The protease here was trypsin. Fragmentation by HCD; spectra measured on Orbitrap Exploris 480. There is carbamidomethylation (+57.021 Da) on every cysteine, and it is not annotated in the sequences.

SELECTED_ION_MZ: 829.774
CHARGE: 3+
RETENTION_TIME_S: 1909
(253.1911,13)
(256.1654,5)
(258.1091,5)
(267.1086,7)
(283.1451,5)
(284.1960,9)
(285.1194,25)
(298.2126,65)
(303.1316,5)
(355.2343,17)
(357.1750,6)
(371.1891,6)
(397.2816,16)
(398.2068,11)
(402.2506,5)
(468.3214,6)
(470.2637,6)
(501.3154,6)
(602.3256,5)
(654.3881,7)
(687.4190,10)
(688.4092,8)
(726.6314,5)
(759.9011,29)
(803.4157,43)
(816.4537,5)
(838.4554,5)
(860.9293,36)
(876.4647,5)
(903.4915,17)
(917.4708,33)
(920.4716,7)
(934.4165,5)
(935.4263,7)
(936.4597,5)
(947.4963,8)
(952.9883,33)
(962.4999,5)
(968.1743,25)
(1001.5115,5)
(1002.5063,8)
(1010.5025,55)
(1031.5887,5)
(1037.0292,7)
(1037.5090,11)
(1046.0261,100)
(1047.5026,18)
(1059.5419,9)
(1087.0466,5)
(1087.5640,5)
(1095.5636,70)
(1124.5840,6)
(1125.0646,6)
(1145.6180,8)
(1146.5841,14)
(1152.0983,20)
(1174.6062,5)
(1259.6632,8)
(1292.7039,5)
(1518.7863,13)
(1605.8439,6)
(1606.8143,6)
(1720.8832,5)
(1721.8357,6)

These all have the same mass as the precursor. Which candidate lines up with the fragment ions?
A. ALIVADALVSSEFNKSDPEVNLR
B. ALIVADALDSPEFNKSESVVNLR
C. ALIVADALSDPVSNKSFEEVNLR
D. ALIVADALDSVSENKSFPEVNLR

B, ALIVADALDSPEFNKSESVVNLR. Tally of matched b and y ions: 14 for A, 24 for B, 16 for C and 19 for D.

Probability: 0.99
Assigned peaks: ADA internal 258.11, IVA internal 284.20, b3+ 298.21, VADA internal 357.18, b4+ 397.28, y3+ 402.25, b5+ 468.32, y4+ 501.32, b7+ 654.39, y6+ 687.42, y13++ 759.90, y14++ 803.42, y7+ 816.45, y15++ 860.93, y8+ 903.49, y16++ 917.47, y17++ 952.99, y18-H2O++ 1001.51, y18++ 1010.50, y9+ 1031.59, y19-H2O++ 1037.03, y19-NH3++ 1037.51, y19++ 1046.03, y20-NH3++ 1087.05, y20++ 1095.56, y10+ 1145.62, y21++ 1152.10, y11+ 1292.70, y13+ 1518.79, y14+ 1605.84, y15+ 1720.88